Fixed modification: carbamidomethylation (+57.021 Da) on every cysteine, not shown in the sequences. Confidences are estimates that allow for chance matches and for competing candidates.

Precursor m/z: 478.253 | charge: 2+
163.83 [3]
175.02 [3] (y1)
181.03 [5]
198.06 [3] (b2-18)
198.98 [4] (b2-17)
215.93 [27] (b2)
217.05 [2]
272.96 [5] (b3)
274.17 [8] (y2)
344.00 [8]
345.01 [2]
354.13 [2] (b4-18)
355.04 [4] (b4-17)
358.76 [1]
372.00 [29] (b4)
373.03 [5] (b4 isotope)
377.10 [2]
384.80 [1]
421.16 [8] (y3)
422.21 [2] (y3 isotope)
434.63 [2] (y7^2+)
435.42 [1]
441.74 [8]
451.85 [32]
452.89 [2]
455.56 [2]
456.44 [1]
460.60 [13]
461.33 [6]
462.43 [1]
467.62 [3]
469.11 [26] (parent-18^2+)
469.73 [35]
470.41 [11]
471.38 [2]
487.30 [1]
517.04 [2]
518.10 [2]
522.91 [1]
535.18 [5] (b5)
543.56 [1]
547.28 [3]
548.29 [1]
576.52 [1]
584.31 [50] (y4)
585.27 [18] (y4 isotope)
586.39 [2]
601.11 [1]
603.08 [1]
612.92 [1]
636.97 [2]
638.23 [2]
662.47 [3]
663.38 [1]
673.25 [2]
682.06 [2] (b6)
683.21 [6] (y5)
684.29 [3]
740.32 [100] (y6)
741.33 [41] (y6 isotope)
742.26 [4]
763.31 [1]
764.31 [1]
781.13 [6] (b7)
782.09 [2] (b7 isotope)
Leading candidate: SQGVYFVR, 99%
PTMs: none | Calculated mass: 954.4923 Da | Observed mass: 954.491 Da | Residues whose order the peaks leave open: none

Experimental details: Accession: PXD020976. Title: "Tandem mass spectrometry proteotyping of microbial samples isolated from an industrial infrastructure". The protease used was trypsin. Instrument for these spectra: LTQ Orbitrap. Expect fragment mass errors of up to 0.5 m/z.